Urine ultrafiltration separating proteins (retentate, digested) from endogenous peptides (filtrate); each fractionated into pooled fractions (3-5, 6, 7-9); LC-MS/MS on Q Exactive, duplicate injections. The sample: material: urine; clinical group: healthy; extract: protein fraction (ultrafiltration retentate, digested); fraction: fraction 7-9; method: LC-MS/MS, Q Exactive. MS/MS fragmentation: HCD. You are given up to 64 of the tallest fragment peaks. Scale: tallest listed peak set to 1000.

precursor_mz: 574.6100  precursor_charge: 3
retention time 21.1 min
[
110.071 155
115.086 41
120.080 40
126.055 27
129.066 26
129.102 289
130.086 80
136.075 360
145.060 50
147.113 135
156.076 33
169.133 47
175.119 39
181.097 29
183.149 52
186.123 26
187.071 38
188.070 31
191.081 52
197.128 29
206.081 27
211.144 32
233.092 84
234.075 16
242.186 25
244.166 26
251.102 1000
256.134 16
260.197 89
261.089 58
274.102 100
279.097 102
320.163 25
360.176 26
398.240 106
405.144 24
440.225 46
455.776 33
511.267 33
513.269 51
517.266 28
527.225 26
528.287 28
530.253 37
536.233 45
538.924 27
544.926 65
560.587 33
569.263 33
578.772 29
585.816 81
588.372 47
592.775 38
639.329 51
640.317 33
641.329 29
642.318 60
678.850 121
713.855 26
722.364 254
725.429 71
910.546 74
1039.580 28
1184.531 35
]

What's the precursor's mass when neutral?
1720.808 Da, calculated as (m/z − 1.00728) × 3.

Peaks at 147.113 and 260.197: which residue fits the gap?
For a gap of 113.084, the match is leucine or isoleucine (L/I), with residue mass 113.084.

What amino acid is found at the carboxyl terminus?
Residue: lysine (K).

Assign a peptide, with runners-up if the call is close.
DYSGEMEGKHSQILK
Probability: 99%

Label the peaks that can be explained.
imm. H at 110.071, y1-H2O at 129.102, y1-NH3 at 130.086, imm. Y at 136.075, int SG at 145.060, y1 at 147.113, int GK at 186.123, int GE at 187.071, y2-H2O at 242.186, a2 at 251.102, y2 at 260.197, b2-H2O at 261.089, int SGE at 274.102, b2 at 279.097, b4-H2O at 405.144, y8++ at 455.776, y10++ at 585.816, y5 at 588.372, y11-H2O++ at 641.329, y12++ at 678.850, y13-NH3++ at 713.855, y13++ at 722.364, y6 at 725.429, y8 at 910.546, y9 at 1039.580

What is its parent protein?
Dyslexia-associated protein KIAA0319-like protein (KIAA0319L, Q8IZA0), residues 354 to 368.

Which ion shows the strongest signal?
The signal at m/z 251.102 is annotated a2: the first 2 residues (DY), charge 1+, minus CO.

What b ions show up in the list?
b2.